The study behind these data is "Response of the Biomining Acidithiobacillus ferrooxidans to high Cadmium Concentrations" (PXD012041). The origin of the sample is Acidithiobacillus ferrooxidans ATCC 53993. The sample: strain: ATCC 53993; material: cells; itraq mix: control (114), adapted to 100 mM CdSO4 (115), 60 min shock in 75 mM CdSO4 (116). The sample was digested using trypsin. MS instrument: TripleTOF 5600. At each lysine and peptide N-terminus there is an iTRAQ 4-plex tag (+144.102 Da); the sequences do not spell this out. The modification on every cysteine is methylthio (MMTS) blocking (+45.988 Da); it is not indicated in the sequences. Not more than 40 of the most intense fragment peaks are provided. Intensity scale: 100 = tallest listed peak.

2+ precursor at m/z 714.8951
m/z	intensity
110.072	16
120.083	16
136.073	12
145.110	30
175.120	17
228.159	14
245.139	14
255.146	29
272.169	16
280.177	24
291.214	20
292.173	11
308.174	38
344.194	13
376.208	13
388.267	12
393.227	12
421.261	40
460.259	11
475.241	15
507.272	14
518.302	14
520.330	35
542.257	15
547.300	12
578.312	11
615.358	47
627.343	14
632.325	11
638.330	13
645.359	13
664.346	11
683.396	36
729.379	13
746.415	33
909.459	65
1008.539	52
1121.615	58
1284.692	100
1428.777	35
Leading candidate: YLVYMPFVPR [0.99]
Molecular formula: C68[13C]3H105N14[15N]O14S | Monoisotopic mass: 1427.7757 Da | Precursor mass error: -0.0 ppm | Explained intensity: 60% | Neutral mass: 1427.776 Da | Residues whose order the peaks leave open: F7-V8
Peak identities:
- immonium F, 120.083
- immonium Y, 136.073
- cleaved tag, 145.110
- y1, 175.120
- y2-NH3, 255.146
- y2, 272.169
- a1, 280.177
- b1, 308.174
- b2, 421.261
- int(MPFV), 475.241
- y4, 518.302
- b3, 520.330
- y5, 615.358
- b4, 683.396
- y6-NH3, 729.379
- y6, 746.415
- y7, 909.459
- y8, 1008.539
- y9, 1121.615